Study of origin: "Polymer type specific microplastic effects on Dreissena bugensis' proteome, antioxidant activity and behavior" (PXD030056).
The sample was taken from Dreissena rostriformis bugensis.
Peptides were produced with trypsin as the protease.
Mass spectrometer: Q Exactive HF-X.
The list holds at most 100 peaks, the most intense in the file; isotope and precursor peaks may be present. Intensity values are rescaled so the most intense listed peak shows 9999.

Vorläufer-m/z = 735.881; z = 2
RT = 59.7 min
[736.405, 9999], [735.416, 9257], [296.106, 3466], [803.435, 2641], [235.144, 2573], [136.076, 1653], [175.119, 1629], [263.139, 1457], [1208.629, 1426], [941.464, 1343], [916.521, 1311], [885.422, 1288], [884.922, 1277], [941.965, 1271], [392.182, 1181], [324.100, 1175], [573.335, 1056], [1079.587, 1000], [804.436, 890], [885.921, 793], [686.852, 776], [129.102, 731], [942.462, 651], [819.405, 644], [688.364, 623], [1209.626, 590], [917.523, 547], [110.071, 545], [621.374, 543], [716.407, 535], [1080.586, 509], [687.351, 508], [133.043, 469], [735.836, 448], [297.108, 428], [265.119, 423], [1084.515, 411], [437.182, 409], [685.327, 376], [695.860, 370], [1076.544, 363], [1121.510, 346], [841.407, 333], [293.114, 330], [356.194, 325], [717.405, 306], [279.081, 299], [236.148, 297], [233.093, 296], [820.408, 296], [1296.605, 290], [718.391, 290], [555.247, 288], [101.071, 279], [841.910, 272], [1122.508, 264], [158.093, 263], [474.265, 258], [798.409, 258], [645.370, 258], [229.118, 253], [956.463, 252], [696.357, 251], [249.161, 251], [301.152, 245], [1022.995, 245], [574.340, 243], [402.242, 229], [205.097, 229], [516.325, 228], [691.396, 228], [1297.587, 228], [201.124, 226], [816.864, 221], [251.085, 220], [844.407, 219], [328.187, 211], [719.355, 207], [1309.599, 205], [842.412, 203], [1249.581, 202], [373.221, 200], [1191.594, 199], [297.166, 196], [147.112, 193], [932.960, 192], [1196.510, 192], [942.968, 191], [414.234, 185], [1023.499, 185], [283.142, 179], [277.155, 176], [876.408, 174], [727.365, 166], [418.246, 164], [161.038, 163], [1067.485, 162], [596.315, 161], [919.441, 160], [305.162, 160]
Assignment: YVEYISAENVKR - firm
PTMs: none
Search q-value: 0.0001
Precursor neutral mass: 1469.747 Da
Stretches of unproven order: Y1-V2, N9-K11
Peak identities:
136.076: Imm-Y
158.093: y1-NH3
175.119: y1
235.144: a2
236.148: a2 isotope
263.139: b2
392.182: b3
516.325: y4
555.247: b4
645.370: y5
716.407: y6
717.405: y6 isotope
727.365: parent-NH3++
803.435: y7
804.436: y7 isotope
916.521: y8
917.523: y8 isotope
1079.587: y9
1080.586: y9 isotope
1191.594: y10-NH3
1208.629: y10
1209.626: y10 isotope